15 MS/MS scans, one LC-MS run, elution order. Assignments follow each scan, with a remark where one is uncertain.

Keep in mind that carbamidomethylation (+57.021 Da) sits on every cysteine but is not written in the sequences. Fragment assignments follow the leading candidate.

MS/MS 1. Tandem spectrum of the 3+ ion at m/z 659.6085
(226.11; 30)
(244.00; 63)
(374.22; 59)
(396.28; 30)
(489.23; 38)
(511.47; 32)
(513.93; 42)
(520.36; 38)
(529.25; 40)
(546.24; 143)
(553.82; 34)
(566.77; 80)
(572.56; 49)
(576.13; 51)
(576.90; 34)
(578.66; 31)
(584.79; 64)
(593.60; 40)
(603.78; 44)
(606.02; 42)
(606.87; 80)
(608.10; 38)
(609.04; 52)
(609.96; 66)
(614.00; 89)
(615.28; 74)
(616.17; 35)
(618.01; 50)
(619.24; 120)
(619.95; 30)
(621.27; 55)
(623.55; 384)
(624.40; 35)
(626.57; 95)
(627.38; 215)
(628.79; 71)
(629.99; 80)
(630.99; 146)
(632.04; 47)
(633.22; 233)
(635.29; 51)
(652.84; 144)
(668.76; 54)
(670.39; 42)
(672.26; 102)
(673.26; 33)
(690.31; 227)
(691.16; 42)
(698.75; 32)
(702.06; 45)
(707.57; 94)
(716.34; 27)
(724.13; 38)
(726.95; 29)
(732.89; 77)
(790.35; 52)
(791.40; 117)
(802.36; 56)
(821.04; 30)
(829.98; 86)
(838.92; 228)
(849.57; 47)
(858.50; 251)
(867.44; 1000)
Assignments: 226.11 (b2-H2O), 244.00 (b2), 374.22 (y4), 489.23 (y5), 546.24 (y6), 633.22 (y7), 672.26 (y8-H2O), 690.31 (y8), 691.16 (y8 iso1), 732.89 (y15++), 790.35 (y16++), 791.40 (y9), 838.92 (y17++), 858.50 (y18-H2O++), 867.44 (y18++)
Ranking:
* DQGPDGDRDTETGSGDAAGR (99%)

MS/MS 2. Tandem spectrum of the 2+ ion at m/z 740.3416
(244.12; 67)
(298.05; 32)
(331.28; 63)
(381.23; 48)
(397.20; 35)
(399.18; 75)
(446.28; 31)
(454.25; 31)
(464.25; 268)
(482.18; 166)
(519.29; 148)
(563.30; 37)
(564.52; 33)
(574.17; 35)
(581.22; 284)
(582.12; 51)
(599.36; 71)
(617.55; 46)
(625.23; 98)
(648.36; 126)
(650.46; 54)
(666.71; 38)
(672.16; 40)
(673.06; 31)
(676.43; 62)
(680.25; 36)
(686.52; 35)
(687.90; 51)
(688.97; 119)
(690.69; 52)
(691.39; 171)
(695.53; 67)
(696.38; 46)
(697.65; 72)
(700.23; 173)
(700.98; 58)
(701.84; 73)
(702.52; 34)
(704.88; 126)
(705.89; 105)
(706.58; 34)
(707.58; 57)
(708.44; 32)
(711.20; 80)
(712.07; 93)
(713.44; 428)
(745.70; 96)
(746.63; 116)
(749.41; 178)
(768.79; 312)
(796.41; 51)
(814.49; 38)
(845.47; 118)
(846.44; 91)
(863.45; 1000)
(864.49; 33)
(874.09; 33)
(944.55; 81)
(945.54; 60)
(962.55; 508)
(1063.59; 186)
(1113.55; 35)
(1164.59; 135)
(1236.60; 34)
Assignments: 244.12 (y2), 298.05 (b3-H2O), 331.28 (y3), 399.18 (b4-H2O), 519.29 (y5), 599.36 (b6-H2O), 648.36 (y6), 713.44 (b7-H2O), 749.41 (y7), 814.49 (b8-H2O), 845.47 (y8-H2O), 863.45 (y8), 864.49 (y8 iso1), 944.55 (y9-H2O), 962.55 (y9), 1063.59 (y10), 1164.59 (y11), 1236.60 (b12)
Ranking:
* EGETTVNTETSSPK (99%)

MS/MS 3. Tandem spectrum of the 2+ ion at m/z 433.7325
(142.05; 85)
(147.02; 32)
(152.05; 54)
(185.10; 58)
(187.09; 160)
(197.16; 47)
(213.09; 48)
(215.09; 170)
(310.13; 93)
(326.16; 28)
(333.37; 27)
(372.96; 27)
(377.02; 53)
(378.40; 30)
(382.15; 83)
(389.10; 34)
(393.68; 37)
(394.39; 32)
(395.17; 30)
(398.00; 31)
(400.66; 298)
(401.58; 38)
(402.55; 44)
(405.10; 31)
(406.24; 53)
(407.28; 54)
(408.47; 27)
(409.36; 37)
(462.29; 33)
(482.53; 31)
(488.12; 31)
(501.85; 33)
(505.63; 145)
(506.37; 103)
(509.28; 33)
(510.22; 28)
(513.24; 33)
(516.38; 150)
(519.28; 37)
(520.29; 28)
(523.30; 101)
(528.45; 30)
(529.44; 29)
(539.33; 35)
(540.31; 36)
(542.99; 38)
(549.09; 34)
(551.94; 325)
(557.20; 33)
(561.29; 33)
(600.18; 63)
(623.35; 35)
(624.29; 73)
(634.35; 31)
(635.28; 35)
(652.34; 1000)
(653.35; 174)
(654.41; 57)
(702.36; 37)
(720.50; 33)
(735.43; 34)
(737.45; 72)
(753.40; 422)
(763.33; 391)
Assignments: 187.09 (a2), 197.16 (b2-H2O), 215.09 (b2), 310.13 (y2), 326.16 (b3-H2O), 409.36 (y3), 523.30 (y4), 539.33 (b5-H2O), 540.31 (b5-NH3), 634.35 (y5-H2O), 635.28 (y5-NH3), 652.34 (y5), 653.35 (y5 iso1), 702.36 (b6-H2O), 720.50 (b6), 735.43 (y6-H2O), 753.40 (y6)
Ranking:
* LTENVYK (95%)

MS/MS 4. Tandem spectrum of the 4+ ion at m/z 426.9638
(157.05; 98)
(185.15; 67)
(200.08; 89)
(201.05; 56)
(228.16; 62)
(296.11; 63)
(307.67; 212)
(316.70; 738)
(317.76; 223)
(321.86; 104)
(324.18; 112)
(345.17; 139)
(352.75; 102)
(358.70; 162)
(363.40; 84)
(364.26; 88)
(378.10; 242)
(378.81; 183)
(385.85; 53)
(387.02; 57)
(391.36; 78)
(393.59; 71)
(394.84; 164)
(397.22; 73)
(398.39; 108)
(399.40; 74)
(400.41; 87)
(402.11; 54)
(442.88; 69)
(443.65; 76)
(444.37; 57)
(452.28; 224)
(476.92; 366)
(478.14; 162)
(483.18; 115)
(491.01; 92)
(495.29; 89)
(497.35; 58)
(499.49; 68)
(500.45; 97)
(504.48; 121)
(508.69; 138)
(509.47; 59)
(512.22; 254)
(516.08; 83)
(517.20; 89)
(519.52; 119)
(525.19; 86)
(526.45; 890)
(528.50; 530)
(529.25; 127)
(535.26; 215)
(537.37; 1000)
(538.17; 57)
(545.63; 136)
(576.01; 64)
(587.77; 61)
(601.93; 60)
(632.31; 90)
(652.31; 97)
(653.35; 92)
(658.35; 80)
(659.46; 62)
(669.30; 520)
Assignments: 316.70 (y6++), 345.17 (y3-H2O or y7++), 363.40 (y3), 394.84 (b7++), 452.28 (b8++), 508.69 (b9++), 517.20 (y5-H2O), 526.45 (y15+++), 528.50 (b10-H2O++), 535.26 (y5), 537.37 (b10++), 632.31 (y6)
Ranking:
* QHRPTPADLGPGDTSR (99%)

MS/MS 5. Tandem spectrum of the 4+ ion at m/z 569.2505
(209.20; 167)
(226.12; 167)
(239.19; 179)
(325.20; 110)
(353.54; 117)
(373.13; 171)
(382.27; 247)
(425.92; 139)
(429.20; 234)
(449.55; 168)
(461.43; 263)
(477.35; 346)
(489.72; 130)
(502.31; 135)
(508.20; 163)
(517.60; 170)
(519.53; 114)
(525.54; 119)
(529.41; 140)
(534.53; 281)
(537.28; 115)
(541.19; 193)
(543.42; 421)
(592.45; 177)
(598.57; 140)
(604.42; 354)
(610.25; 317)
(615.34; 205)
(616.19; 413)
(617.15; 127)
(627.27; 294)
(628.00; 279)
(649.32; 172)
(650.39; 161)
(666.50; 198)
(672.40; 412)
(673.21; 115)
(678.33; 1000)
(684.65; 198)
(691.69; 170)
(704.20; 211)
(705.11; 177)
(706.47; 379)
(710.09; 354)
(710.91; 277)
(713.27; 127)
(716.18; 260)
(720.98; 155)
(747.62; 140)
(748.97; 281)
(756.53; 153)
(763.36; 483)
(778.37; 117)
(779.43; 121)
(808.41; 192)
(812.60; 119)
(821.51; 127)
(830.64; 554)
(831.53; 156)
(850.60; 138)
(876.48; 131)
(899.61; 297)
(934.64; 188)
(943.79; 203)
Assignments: none made
Ranking: no confident match

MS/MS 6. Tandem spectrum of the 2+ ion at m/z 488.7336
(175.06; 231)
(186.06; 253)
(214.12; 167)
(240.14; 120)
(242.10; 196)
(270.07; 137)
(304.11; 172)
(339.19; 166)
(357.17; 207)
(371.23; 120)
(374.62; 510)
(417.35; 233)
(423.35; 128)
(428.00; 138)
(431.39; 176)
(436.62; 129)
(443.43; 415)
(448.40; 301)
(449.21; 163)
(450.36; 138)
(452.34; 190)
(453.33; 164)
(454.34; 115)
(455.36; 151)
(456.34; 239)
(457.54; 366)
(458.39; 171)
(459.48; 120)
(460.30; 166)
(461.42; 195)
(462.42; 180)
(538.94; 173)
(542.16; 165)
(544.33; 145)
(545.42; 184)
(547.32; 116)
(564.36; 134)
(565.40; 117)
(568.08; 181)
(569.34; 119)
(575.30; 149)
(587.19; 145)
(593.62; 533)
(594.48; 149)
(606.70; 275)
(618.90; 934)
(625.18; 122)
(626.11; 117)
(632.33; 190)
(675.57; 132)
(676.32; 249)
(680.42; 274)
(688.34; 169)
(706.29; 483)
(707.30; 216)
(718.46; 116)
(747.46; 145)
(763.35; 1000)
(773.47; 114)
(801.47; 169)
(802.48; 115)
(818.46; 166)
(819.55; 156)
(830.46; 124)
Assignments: none made
Ranking: no confident match

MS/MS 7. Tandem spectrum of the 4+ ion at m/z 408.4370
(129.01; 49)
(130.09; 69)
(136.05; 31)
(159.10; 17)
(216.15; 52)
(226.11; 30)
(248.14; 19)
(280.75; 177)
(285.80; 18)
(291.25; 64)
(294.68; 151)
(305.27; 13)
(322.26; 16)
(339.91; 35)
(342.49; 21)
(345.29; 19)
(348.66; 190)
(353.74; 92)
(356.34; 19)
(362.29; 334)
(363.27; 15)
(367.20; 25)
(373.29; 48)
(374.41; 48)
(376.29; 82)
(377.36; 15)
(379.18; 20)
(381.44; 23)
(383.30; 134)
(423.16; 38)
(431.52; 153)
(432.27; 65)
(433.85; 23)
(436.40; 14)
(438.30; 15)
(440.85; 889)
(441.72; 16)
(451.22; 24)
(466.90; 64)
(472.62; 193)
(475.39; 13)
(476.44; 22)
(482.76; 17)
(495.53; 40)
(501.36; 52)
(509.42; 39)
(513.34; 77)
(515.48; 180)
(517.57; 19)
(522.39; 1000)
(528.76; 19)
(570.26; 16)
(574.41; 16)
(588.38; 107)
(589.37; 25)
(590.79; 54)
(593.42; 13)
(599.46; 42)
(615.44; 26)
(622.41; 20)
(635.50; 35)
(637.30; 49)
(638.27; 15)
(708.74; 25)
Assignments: 130.09 (y1-NH3), 136.05 (immonium Y), 291.25 (y3), 348.66 (y9+++), 376.29 (b5++), 383.30 (y7++), 433.85 (b6++), 440.85 (y8++), 451.22 (y4), 472.62 (y11+++), 515.48 (y12+++), 522.39 (y9++), 588.38 (b4), 589.37 (b4 iso1), 590.79 (b9++), 615.44 (y10++), 637.30 (y6), 638.27 (y6 iso1)
Ranking:
* SKWWYDKGECGSK (99%)

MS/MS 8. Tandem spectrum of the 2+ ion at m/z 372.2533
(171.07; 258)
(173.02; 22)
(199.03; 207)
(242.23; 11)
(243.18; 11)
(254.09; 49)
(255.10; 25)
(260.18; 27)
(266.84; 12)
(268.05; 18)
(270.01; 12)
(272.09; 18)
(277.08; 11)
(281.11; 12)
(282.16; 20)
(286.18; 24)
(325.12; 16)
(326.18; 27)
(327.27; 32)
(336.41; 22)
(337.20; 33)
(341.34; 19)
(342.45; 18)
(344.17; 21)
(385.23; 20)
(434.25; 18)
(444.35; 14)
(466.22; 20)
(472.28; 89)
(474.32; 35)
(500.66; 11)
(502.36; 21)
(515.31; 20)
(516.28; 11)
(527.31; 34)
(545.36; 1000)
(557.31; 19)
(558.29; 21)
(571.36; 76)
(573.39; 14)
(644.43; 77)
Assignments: 171.07 (a2), 199.03 (b2), 260.18 (y2), 466.22 (b5-H2O), 474.32 (y4), 527.31 (y5-H2O), 545.36 (y5), 644.43 (y6)
Ranking:
* VVATLLK (65%)

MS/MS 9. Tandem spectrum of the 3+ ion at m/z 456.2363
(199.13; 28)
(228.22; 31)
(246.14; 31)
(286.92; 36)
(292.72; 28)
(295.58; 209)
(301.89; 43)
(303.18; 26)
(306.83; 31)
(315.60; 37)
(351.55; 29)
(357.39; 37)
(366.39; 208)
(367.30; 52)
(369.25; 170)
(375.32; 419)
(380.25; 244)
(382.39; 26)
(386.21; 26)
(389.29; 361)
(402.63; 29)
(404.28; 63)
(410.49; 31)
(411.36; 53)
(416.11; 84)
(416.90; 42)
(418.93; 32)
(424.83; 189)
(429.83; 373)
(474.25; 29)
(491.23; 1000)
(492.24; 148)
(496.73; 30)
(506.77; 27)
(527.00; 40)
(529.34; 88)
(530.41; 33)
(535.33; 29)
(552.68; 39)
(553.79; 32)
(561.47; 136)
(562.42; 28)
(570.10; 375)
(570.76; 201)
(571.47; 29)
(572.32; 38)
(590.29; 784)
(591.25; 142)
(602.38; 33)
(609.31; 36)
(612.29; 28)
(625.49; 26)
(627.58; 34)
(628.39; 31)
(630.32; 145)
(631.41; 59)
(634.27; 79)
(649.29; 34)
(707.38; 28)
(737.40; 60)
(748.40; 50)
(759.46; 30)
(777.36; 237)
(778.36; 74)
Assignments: 228.22 (b2), 295.58 (y5++), 369.25 (y6++), 380.25 (b6-H2O++), 389.29 (b6++), 404.28 (y3), 429.83 (b7-H2O++), 491.23 (y4), 492.24 (y4 iso1), 529.34 (b4), 530.41 (b4 iso1), 561.47 (y9-H2O++), 570.10 (y9++), 590.29 (y5), 591.25 (y5 iso1), 630.32 (b5), 631.41 (b5 iso1), 634.27 (y10++), 737.40 (y6), 777.36 (b6), 778.36 (b6 iso1)
Ranking:
* VKWDTFVSQEK (99%)

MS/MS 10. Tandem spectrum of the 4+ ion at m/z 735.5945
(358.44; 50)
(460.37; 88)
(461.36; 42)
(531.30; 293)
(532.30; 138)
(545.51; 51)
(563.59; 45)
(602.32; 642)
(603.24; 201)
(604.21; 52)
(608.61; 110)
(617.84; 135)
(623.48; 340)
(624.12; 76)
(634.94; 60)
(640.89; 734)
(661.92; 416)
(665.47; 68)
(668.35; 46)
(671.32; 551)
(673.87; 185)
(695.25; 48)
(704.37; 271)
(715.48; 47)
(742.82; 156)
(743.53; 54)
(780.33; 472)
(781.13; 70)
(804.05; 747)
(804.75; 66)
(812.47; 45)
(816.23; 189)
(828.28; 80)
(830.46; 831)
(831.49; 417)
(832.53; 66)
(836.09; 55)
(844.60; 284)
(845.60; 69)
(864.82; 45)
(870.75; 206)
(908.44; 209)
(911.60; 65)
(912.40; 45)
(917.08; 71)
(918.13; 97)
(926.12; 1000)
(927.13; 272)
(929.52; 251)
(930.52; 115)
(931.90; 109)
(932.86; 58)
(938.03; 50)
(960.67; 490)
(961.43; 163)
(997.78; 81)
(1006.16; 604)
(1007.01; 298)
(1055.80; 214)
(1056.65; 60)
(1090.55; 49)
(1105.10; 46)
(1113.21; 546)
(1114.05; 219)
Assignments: 358.44 (y7++), 460.37 (y4), 531.30 (y5), 532.30 (y5 iso1), 545.51 (y10++), 602.32 (y6), 603.24 (y6 iso1), 671.32 (b16+++), 704.37 (b17+++), 715.48 (y7), 780.33 (b19+++), 804.05 (b20+++), 812.47 (y8-H2O), 816.23 (b13++), 830.46 (y8), 831.49 (y8 iso1), 844.60 (b14++), 908.44 (b23+++), 926.12 (b15++), 929.52 (y9), 930.52 (y9 iso1), 931.90 (b24+++ or y24-H2O+++), 1006.16 (b16++), 1055.80 (b17++), 1113.21 (b18++)
Ranking:
* KNHEMLEGNERYEGYCVDLAAEIAK (99%)

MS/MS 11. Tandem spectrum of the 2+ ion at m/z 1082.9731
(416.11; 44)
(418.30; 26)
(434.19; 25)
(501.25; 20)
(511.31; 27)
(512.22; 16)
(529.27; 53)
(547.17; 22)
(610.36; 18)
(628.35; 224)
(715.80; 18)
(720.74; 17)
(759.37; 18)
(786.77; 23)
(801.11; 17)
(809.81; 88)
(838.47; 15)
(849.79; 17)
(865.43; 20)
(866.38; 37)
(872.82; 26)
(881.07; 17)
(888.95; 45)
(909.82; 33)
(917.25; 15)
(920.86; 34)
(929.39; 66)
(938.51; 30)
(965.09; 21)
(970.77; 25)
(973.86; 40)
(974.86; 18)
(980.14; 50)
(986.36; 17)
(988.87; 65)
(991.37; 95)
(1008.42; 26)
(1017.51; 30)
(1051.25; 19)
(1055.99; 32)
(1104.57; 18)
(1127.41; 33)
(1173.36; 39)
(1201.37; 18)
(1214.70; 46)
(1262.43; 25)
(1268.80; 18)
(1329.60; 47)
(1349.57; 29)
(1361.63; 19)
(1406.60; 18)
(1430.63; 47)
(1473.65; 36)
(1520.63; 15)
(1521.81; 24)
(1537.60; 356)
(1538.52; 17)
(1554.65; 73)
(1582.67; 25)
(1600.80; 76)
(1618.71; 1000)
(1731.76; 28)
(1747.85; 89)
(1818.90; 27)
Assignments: 416.11 (b4-H2O), 418.30 (y5), 434.19 (b4), 529.27 (b5-H2O), 547.17 (b5), 628.35 (y7), 759.37 (y8), 809.81 (y16++), 866.38 (y17++), 909.82 (y18++), 973.86 (y19++), 1127.41 (y12), 1214.70 (y13), 1262.43 (b11), 1349.57 (b12), 1406.60 (b13), 1521.81 (y15), 1537.60 (b14), 1538.52 (b14 iso1), 1600.80 (y16-H2O), 1618.71 (y16), 1731.76 (y17), 1747.85 (b16), 1818.90 (y18)
Ranking:
* SMQSIPCM(+15.99)SHSSGMPLGATGL (99%)

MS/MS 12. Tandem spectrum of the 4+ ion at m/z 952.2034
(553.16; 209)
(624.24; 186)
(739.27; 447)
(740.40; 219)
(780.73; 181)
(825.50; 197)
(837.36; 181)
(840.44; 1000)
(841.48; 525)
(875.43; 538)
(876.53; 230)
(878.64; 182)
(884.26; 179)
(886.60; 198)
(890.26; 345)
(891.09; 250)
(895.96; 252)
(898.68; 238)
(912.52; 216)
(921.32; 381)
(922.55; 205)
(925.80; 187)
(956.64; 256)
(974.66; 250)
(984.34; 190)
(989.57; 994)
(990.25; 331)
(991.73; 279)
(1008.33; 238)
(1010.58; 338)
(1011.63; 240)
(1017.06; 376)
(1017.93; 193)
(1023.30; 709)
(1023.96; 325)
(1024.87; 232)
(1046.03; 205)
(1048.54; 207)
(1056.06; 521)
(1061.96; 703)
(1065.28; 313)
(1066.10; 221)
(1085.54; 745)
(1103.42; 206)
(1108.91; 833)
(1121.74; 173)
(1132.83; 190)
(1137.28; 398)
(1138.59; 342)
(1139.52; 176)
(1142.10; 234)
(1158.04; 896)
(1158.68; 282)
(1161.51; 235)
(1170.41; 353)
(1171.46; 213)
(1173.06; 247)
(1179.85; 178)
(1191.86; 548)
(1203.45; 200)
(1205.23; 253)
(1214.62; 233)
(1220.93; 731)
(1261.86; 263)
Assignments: 553.16 (y5), 624.24 (y6), 739.27 (y7), 740.40 (y7 iso1), 840.44 (y8), 841.48 (y8 iso1), 890.26 (b23+++ or b15++), 956.64 (y18++ or b25+++), 991.73 (b17++), 1010.58 (y10), 1011.63 (y10 iso1), 1023.30 (b27+++), 1065.28 (b18++), 1085.54 (b29+++), 1138.59 (y11), 1139.52 (y11 iso1), 1142.10 (y21++), 1158.04 (b31+++), 1170.41 (b20++), 1191.86 (b32+++), 1220.93 (b33+++)
Ranking:
* EDQKGQEHTIDELKQDSFPISLEQAVTDAAM(+15.99)TSK (90%)

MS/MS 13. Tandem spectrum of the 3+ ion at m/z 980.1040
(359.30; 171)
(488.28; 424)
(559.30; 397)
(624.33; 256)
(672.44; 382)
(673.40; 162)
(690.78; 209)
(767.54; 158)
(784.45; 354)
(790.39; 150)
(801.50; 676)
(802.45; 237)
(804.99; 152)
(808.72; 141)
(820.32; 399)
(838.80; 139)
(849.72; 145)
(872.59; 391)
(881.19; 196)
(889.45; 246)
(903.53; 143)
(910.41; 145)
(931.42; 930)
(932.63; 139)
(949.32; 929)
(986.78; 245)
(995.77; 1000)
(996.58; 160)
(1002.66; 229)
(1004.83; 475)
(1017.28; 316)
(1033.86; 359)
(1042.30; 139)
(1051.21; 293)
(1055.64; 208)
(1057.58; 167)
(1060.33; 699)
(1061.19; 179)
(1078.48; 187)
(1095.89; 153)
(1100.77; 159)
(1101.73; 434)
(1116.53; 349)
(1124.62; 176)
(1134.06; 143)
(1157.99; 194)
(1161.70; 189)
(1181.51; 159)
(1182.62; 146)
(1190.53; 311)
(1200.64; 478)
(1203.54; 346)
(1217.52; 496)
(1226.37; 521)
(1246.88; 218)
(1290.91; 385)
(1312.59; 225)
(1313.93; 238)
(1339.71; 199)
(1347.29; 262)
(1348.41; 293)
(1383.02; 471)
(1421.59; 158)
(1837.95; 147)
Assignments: 359.30 (y3), 488.28 (y4), 559.30 (y5), 672.44 (y6), 673.40 (y6 iso1), 784.45 (y7-NH3), 801.50 (y7), 802.45 (y7 iso1), 820.32 (b7), 872.59 (y8), 889.45 (y16++), 910.41 (b16-H2O++), 949.32 (b8), 986.78 (y18-H2O++), 995.77 (y18++), 1033.86 (b18++), 1051.21 (y19-H2O++), 1060.33 (y19++), 1101.73 (y10), 1124.62 (y20++), 1134.06 (b20++), 1181.51 (b21-H2O++), 1190.53 (b21++), 1200.64 (y11), 1226.37 (b22++), 1246.88 (y22++), 1290.91 (b23++), 1313.93 (y12), 1347.29 (b24++), 1383.02 (b25++), 1421.59 (b12)
Ranking:
* DTDDDEEEPDPYGFIVQTAEIAEIAR (99%)

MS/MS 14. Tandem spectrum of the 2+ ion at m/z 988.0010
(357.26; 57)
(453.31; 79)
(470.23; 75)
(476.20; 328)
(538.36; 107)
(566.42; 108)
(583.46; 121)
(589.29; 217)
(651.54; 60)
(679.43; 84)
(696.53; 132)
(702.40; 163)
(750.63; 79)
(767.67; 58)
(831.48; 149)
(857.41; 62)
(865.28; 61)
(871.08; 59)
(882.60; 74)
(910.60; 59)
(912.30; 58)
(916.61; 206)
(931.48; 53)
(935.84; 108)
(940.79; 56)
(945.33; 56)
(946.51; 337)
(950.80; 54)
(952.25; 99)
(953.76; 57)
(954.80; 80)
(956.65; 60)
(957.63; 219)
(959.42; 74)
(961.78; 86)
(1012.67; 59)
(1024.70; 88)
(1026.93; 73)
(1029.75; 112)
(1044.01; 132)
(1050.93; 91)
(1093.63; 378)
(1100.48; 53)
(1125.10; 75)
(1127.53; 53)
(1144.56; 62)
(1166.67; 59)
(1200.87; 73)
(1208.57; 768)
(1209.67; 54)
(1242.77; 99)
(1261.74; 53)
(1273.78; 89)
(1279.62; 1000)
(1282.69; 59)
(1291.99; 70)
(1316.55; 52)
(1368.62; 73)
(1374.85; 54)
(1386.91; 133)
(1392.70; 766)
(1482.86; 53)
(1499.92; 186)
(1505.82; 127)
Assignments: 453.31 (b4-NH3), 470.23 (b4), 476.20 (y4), 538.36 (y9-H2O++), 566.42 (b5-NH3), 583.46 (b5), 589.29 (y5), 679.43 (b6-NH3), 696.53 (b6), 702.40 (y6), 750.63 (b7-NH3), 767.67 (b7), 831.48 (y7), 882.60 (b8), 931.48 (y16++), 946.51 (y8), 1012.67 (b9-NH3), 1029.75 (b9), 1093.63 (y9), 1127.53 (b10-NH3), 1144.56 (b10), 1208.57 (y10), 1209.67 (y10 iso1), 1261.74 (y11-H2O), 1273.78 (b11), 1279.62 (y11), 1374.85 (y12-H2O), 1386.91 (b12), 1392.70 (y12), 1482.86 (b13-NH3), 1499.92 (b13), 1505.82 (y13)
Ranking:
* LLNEIIADFDELLGEDR (99%)

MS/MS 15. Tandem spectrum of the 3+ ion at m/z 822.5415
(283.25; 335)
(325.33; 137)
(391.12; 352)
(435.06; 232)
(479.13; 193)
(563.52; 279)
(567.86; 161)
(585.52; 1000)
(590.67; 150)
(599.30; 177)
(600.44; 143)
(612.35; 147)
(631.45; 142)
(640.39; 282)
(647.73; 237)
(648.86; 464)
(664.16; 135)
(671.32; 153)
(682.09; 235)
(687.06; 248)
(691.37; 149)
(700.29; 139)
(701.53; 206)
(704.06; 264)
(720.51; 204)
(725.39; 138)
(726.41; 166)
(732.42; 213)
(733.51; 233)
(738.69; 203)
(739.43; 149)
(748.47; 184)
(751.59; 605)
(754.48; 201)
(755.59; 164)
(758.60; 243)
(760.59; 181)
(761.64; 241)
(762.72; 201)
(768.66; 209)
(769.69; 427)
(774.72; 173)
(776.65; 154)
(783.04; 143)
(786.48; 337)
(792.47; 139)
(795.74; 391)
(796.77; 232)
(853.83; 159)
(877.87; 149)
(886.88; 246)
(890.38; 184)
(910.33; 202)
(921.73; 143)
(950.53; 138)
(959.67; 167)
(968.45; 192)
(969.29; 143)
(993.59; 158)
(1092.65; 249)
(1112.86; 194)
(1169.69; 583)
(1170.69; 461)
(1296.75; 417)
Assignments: none made
Ranking: not identified

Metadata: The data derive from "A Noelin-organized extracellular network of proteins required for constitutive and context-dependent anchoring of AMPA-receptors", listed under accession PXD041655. Organisms in this study: Mus musculus and Rattus norvegicus. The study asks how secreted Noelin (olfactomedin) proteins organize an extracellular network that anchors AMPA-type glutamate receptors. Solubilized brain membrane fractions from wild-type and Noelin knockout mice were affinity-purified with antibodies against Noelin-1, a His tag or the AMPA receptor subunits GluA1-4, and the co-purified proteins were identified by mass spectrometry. Protease used: trypsin. The peptide ions were fragmented by CID. Low-resolution MS/MS; allow 0.5 m/z on fragment masses.